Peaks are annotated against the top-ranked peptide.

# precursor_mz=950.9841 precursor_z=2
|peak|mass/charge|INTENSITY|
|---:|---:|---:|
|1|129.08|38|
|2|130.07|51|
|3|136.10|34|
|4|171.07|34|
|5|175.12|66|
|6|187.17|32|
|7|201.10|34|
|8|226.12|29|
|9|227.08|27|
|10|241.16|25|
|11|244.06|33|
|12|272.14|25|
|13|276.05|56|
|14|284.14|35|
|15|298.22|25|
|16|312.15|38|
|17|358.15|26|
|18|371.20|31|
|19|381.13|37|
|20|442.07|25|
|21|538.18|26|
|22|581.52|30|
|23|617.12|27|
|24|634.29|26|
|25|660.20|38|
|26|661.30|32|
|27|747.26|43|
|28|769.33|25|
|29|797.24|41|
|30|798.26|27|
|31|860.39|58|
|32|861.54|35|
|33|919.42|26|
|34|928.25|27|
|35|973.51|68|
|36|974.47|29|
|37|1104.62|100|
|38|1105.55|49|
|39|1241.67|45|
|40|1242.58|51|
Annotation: y1 +R at 175.12, y2 +T at 276.05, y5 +QTE at 634.29, y6 +L at 747.26, y7 +L at 860.39, y8 +L at 973.51, y9 +M at 1104.62, y10 +H at 1241.67, b3 +[Gln->pyro-Glu]-QSI at 312.15, b6 +SNF at 660.20, b7 +H at 797.24, b8 +M at 928.25, y5-NH3 at 617.12, b4-H2O at 381.13, a2 at 171.07, a3 at 284.14, a7 at 769.33, b7 isotope at 798.26, y7 isotope at 861.54, y8 isotope at 974.47, y9 isotope at 1105.55
Suggested sequence: [Gln->pyro-Glu]-QSISNFHMLLLQTETR
How sure: near certain, 99%
Monoisotopic mass: 1899.9513 Da
Precursor mass error: +1.2 ppm
Intensity explained: 60%
Protein match: Formin-binding protein 4 (Fnbp4, Q6ZQ03)
Location: 557-572

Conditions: Origin (species): Mus musculus. The sample: material: endothelial cells. Instrument of acquisition: Orbitrap Fusion Lumos. Fragment masses are of low resolution, good to about 0.5 m/z.